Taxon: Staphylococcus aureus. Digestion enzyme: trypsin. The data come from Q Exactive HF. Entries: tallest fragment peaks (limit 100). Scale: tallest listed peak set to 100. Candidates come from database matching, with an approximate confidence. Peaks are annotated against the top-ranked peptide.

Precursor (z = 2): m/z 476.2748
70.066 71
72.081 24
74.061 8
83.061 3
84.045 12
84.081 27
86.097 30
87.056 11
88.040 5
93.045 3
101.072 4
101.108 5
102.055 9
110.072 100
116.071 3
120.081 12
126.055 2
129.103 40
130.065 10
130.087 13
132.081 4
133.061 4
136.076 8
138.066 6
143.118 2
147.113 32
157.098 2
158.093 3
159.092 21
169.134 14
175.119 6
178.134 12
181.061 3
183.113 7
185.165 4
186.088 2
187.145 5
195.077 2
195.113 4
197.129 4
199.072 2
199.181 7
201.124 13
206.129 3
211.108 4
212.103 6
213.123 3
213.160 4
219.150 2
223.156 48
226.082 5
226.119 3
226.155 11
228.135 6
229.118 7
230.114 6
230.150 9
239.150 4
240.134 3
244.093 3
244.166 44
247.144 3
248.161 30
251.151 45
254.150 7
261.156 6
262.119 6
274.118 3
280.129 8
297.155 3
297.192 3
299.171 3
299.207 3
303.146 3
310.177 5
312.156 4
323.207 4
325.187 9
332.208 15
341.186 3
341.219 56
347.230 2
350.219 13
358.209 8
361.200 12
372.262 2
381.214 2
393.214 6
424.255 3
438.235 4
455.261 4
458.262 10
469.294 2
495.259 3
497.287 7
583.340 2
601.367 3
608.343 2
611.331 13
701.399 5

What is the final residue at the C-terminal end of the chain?
The residue is lysine (K).

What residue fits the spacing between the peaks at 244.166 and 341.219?
Delta = 97.053; match: proline (P) (residue mass 97.053).

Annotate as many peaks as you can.
147.113 [y1 +K], 244.166 [y2 +P], 341.219 [y3 +P], 455.261 [y4 +N], 228.135 [y4++], 701.399 [y6 +VF], 251.151 [b2 +HL], 350.219 [b3 +V], 497.287 [b4 +F], 611.331 [b5 +N], 129.103 [y1-H2O], 130.087 [y1-NH3], 226.155 [y2-H2O], 323.207 [y3-H2O], 438.235 [y4-NH3], 332.208 [b3-H2O], 223.156 [a2], 469.294 [a4], 583.340 [a5], 185.165 [internal-LV-CO], 195.113 [internal-PP], 212.103 [internal-NP], 213.160 [internal-LV], 219.150 [internal-VF-CO], 247.144 [internal-VF], 262.119 [internal-FN], 70.066 [immonium P], 72.081 [immonium V], 84.081 [immonium K-NH3], 86.097 [immonium L/I], 87.056 [immonium N], 101.108 [immonium K], 110.072 [immonium H], 120.081 [immonium F]

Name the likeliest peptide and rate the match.
HLVFNPPK
Reliability: almost certain, 99%

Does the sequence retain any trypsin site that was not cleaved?
None were missed.

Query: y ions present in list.
y1, y2, y3, y4 and y6.

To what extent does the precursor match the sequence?
The calculated m/z equals 476.2742; accordingly, the error equals +1.3 ppm.

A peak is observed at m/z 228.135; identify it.
For m/z 228.135, the assignment is y4++: the last 4 residues (NPPK), charge 2+.